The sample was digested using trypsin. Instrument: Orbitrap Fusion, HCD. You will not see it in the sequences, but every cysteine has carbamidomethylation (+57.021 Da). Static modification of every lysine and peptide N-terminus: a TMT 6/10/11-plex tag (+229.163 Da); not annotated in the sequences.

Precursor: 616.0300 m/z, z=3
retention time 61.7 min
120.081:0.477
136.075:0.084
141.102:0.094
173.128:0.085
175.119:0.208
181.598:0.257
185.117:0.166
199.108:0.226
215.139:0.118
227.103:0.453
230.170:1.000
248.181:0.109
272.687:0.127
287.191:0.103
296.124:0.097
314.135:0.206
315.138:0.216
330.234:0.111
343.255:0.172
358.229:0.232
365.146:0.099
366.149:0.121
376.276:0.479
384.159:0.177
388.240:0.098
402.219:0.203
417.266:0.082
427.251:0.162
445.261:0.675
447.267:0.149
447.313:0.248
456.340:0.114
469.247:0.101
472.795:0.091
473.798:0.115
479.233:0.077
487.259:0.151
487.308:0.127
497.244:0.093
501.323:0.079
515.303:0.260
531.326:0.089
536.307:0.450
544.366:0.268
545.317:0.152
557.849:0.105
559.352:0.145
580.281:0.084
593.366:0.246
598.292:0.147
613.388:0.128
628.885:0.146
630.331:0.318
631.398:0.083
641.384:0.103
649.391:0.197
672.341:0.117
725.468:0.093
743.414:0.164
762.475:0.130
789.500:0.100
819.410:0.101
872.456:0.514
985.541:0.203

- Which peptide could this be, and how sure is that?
  GDLDLELVLLCK
Confidence: 99%

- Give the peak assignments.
  230.170  tag ion
287.191  b1
376.276  y1
402.219  b2
487.308  a3
515.303  b3
536.307  y2
630.331  b4
649.391  y3
743.414  b5
762.475  y4
872.456  b6
985.541  b7